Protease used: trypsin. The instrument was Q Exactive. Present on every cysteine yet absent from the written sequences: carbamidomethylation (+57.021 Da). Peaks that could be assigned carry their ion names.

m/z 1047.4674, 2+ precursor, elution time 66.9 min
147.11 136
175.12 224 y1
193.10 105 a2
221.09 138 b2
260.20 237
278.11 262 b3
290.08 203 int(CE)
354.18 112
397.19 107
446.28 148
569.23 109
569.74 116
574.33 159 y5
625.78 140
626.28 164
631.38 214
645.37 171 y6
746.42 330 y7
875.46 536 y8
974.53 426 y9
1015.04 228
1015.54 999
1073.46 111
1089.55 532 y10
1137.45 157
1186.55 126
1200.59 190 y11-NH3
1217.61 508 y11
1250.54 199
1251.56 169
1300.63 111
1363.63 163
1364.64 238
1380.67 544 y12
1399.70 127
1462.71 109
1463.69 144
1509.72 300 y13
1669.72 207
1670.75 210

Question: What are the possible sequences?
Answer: GYGFCEYQDVETAQSALR
Certainty: near certain, 99%
Alternatives: nothing close

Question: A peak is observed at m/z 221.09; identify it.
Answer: Peak m/z 221.09 -> b2: the first 2 residues (GY), charge 1+.